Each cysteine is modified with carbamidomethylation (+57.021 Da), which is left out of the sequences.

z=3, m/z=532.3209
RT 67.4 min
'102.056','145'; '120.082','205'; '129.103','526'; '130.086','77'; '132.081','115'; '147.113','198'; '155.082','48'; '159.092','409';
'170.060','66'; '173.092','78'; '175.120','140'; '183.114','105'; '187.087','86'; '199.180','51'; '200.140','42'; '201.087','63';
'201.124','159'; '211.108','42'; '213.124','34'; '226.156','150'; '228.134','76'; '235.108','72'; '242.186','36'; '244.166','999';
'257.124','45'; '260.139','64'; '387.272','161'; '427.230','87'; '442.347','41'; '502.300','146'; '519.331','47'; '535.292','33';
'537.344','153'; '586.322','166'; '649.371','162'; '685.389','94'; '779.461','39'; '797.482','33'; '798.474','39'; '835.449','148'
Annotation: 147.113 is y1 +K, 244.166 is y2 +P, 586.322 is y5 +NLD, 685.389 is y6 +V, 798.474 is y7 +L, 201.087 is b2 +EA, 797.482 is b7, 129.103 is y1-H2O, 130.086 is y1-NH3, 226.156 is y2-H2O, 213.124 is b4-NH3++, 537.344 is b5-H2O, 779.461 is b7-H2O, 102.056 is a1, 173.092 is a2
Proposed peptides:
  EALKLLELVNLDPK [probable, 90%]
Chemical formula: C73H127N17O22
Mass error: +4.2 ppm
Cleavages seen: 6 of 13
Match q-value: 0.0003
Looks chimeric with: EVWFDVLR/2 at m/z 532.28, with 175.120 is y1, 387.272 is y3, 502.300 is y4, 649.371 is y5, 835.449 is y6

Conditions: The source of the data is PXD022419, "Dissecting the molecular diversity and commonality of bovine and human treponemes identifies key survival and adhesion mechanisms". Recorded for this sample: material: cell pellet. The proteins underwent trypsin digestion. The measurements were made on Q Exactive.